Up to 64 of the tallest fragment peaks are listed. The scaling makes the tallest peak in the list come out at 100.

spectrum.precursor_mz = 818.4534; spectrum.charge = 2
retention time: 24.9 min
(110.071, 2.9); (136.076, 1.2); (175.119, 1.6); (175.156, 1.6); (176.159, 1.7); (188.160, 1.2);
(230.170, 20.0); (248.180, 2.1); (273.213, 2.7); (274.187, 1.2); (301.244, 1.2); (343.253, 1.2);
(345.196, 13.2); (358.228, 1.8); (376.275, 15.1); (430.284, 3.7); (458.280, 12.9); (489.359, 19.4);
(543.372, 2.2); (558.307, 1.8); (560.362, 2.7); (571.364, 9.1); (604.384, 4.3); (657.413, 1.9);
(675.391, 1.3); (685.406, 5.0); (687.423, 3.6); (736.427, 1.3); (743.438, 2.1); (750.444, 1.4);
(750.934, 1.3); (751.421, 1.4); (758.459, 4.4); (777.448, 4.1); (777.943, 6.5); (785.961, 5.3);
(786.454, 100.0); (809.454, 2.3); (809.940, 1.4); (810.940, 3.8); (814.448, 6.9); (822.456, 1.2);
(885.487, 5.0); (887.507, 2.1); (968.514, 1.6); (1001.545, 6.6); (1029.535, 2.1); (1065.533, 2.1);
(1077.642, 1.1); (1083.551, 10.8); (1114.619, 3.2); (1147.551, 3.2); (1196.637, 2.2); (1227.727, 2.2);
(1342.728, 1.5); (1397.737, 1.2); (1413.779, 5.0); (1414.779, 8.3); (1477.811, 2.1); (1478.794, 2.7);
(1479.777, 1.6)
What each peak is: y_1+ +K[TMT6plex] (376.28), y_2+ +I (489.36), y_3+ +D (604.38), y_4+ +M[Oxidation] (751.42), y_5+ +A (822.46), y_7+ +NE (1065.53), b_1+ +[TMT6plex]-D (345.20), b_2+ +L (458.28), b_3+ +I (571.36), b_4+ +N (685.41), b_5+ +E (814.45), b_6+ +A (885.49), b_8+ +M[Oxidation]D (1147.55), y_4-CH4SO+ (687.42), y_5-CH4SO+ (758.46), y_6-CH4SO+ (887.51), y_7-CH4SO+ (1001.55), b_8-CH4SO+ (1083.55), b_9-CH4SO+ (1196.64), a_2+ (430.28), a_3+ (543.37), a_4+ (657.41), a_5+ (786.45), precursor-H2O++ (809.45), precursor-NH3++ (809.94), cleaved tag (230.17)
Interpretation: [TMT6plex]-DLINEAM[Oxidation]DIK[TMT6plex]
How sure: 99%
Theoretical neutral mass: 1634.8955 Da; Explained intensity: 75%; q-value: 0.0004; Protein match: Serine/threonine-protein kinase 4 (STK4, Q5ZJK4); Species: Gallus gallus; Observed mass: 1634.892 Da; Order not fixed by the main ion series: none

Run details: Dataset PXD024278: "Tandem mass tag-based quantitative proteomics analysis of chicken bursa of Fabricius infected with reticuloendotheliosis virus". Species of origin: Gallus gallus. The sample: strain: specific-pathogen-free chicken; material: bursa of Fabricius; fraction: 5. The protein sample was treated with trypsin for digestion. Measured on Q Exactive Plus (HCD).